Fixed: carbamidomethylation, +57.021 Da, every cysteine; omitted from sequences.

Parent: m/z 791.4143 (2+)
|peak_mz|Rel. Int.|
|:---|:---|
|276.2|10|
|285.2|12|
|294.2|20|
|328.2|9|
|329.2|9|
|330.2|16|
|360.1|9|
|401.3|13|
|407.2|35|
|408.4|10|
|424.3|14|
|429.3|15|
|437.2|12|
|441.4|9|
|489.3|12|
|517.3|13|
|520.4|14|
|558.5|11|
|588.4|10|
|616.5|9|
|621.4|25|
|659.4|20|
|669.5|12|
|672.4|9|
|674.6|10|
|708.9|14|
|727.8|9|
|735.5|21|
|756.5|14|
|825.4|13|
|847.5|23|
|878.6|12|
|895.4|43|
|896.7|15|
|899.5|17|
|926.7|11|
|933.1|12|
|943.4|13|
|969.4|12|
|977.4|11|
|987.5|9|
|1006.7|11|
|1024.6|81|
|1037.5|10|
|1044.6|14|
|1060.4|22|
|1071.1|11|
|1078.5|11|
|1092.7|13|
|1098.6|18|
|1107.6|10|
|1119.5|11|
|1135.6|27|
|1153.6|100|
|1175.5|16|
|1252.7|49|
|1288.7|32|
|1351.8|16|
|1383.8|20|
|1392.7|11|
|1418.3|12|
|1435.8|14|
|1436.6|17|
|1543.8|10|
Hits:
1. VVMVEECNTLLFK (confident)
Modifications: only the fixed ones | Molecular formula: C70H116N16O21S2 | Calculated monoisotopic mass: 1580.7942 Da | Error: +12.5 ppm | Bonds covered: 11 of 12 | Observed mass: 1580.814 Da | Order taken from the database: none
Ion assignments:
ion	m/z
y2-H2O	276.2
y2	294.2
b3	330.2
a4	401.3
y3	407.2
y3 M+1	408.4
b4	429.3
y4	520.4
b5	558.5
y5	621.4
b6-H2O	669.5
y6	735.5
b7	847.5
y7-NH3	878.6
y7	895.4
b8-H2O	943.4
y8	1024.6
b9-H2O	1044.6
y9-H2O	1135.6
y9	1153.6
b10	1175.5
y10	1252.7
b11	1288.7
y11	1383.8
b12	1435.8

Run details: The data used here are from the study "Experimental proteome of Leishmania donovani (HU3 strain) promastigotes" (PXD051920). The sample was sourced from Leishmania donovani. Mid-log promastigotes lysed in SDS/urea buffer; S-Trap trypsin digestion or short-run SDS-PAGE in-gel digestion with trypsin or chymotrypsin; C18 desalting; nanoLC (180 min gradient, C18) on LTQ-Orbitrap Velos Pro, top-20 DDA with dynamic exclusion. Recorded for this sample: strain: HU3; material: promastigote cells; time: mid-logarithmic growth phase; medium: RPMI with 10% fetal bovine serum and hemin. Protease for the digest: trypsin. Acquired on LTQ Orbitrap Velos. The fragment scans are low resolution (about ±0.5 m/z).